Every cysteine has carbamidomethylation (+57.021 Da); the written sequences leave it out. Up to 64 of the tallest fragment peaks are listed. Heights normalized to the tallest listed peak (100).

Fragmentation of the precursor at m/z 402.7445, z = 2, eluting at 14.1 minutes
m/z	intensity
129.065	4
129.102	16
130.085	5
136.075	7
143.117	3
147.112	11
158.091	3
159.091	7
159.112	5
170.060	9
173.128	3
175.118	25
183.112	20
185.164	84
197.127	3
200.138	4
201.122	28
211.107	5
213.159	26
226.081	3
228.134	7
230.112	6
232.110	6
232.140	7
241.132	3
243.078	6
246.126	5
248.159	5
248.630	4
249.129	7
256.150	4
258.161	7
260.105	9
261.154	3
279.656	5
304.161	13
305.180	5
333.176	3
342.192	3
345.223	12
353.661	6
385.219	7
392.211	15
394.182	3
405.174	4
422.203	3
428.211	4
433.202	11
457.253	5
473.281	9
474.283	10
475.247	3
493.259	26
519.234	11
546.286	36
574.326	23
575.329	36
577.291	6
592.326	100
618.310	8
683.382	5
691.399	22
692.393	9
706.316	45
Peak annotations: 592.326 (y6), 185.164 (a2), 201.122 (int(VT)), 213.159 (b2), 493.259 (y5), 691.399 (y7), 183.112 (int(VT-H2O)), 129.102 (y1-H2O), 392.211 (y4), 147.112 (y1), 248.159 (y2), 305.180 (y3), 130.085 (y1-NH3), 475.247 (y5-H2O), 173.128 (int(VT-CO))
Plausible peptides:
1. LVVTSGTK 99%
Share of listed intensity explained: 46%
Cleavages seen: 7 of 7
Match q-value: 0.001
Protein match: DNA repair protein rad-50 (rad-50, O44199)
Protein positions: 99-106
Order not shown by the fragments: none

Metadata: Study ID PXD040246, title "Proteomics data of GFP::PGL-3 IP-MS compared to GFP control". The sample was obtained from Caenorhabditis elegans. Conditions of this sample: material: embryos; treatment: heat stress (26 °C); extract: GFP-Trap immunoprecipitation. Cleavage enzyme: trypsin. The measurements used Orbitrap Exploris 480 as the mass spectrometer and HCD for fragmentation.